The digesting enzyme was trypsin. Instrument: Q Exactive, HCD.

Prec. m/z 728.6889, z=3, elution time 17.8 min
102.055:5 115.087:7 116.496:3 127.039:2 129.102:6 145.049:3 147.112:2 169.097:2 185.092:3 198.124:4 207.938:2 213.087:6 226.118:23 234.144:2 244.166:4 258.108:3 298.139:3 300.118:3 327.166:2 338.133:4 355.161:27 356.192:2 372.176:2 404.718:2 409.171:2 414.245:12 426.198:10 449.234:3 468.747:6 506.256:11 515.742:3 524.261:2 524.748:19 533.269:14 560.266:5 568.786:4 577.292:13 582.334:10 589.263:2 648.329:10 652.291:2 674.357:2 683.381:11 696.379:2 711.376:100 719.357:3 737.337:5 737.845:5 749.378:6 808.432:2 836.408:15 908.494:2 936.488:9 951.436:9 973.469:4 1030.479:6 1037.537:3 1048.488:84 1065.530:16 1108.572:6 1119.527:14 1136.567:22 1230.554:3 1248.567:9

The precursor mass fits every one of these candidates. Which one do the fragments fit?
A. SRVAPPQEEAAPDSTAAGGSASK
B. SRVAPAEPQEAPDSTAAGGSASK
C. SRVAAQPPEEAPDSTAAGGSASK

Answer B: SRVAPAEPQEAPDSTAAGGSASK. How many b and y ions does each candidate match? 18 for A, 27 for B and 22 for C.

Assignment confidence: confident
Peak assignments: y1 (147.112), y2 (234.144), y5 (449.234), y6 (506.256), y7 (577.292), y8 (648.329), y9 (749.378), y10 (836.408), y11 (951.436), y12 (1048.488), y12(2+) (524.748), y13 (1119.527), y13(2+) (560.266), y14 (1248.567), y16(2+) (737.337), b4 (414.245), b6 (582.334), b7 (711.376), b7(2+) (356.192), b8 (808.432), b8(2+) (404.718), b9 (936.488), b9(2+) (468.747), b10 (1065.530), b10(2+) (533.269), b11 (1136.567), b11(2+) (568.786), y1-H2O (129.102), y12-H2O (1030.479), y12-H2O(2+) (515.742), y14-H2O (1230.554), b10-H2O(2+) (524.261), a7 (683.381), a9 (908.494), a10 (1037.537), a11 (1108.572), internal-AP (169.097), internal-PD-CO (185.092), internal-PQ-CO (198.124), internal-PD (213.087), internal-PQ (226.118), internal-QE (258.108), internal-PAE (298.139), internal-PDS (300.118), internal-EPQ (355.161), internal-AEPQ (426.198), internal-PAEPQE (652.291), Imm-E (102.055), y16(2+)+i (737.845)